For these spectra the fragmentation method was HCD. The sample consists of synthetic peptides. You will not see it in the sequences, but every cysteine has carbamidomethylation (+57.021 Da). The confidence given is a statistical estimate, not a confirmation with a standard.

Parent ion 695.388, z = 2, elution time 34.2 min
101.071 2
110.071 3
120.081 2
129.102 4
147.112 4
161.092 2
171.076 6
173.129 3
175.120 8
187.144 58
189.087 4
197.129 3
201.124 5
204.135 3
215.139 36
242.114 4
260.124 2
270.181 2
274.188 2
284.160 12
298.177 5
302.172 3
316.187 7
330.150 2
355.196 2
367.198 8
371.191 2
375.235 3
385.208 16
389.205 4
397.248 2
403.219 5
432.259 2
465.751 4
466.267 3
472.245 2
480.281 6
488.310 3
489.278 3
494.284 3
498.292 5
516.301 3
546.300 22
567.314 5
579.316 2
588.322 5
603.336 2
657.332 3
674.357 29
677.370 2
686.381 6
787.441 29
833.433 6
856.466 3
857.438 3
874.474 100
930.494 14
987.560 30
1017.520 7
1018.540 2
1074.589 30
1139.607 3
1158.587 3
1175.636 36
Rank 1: TLTSLSLQGNTVR
Confidence in the match: very high
Runners-up: -
Modified residues: none
Formula: C58H104N18O21
Calculated monoisotopic mass: 1388.7623 Da
Explained intensity: 83%
Backbone bonds with an ion: 11 of 12
Residues whose order the peaks leave open: T1-L2
Annotated peaks:
874.47: y8
187.14: a2
215.14: b2
1175.64: y11
1074.59: y10
987.56: y9
674.36: y6
787.44: y7
546.30: y5
385.21: b4-H2O
284.16: internal LTS-H2O
175.12: y1
316.19: b3
686.38: precursor-H2O++
171.08: internal TS-H2O
588.32: y11++
403.22: b4
298.18: b3-H2O
498.29: b5-H2O
201.12: internal SL
389.21: internal TSLS
189.09: internal TS
302.17: internal LTS
657.33: y6-NH3
197.13: b2-H2O
173.13: internal SL-CO
856.47: y8-H2O
516.30: b5
488.31: a5
494.28: y9++
375.24: y3
489.28: y4
274.19: y2
579.32: y11-H2O++
101.07: imm(Q)
603.34: b6
161.09: internal TS-CO